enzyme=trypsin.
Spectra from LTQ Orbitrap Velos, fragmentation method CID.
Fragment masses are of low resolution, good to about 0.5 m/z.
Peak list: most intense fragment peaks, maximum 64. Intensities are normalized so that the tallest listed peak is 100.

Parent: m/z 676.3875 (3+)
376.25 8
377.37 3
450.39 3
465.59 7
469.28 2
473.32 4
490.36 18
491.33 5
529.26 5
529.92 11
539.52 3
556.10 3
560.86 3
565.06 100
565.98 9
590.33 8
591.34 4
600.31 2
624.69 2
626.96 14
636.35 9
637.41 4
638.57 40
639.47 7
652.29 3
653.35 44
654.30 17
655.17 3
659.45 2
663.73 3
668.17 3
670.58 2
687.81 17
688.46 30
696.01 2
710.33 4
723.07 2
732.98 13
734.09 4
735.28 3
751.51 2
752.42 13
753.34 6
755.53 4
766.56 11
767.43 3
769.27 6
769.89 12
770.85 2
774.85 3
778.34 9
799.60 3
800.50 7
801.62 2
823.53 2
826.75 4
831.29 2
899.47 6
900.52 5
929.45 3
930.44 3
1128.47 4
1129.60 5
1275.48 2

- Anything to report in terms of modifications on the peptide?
  Yes, it is modified: a TMT 6/10/11-plex tag on the N-terminus and a TMT 6/10/11-plex tag on K13.

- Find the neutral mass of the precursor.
  2026.141 Da, the result of (m/z minus 1.00728) times 3.

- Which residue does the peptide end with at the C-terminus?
  Lysine, symbol K.

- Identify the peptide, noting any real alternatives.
  #1 [TMT6plex]-NVFPLEQAFVYNK[TMT6plex] - 99%

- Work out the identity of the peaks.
  376.25 y1 | 377.37 y1 13C | 473.32 y2-NH3 | 490.36 y2 | 491.33 y2 13C | 529.26 b7^2 | 565.06 b8^2 | 590.33 b3 | 591.34 b3 13C | 636.35 y3-NH3 | 637.41 y3-NH3 13C | 638.57 b9^2 | 653.35 y3 | 654.30 y3 13C | 687.81 b10^2 | 752.42 y4 | 753.34 y4 13C | 769.89 b11^2 | 800.50 b5 | 801.62 b5 13C | 899.47 y5 | 929.45 b6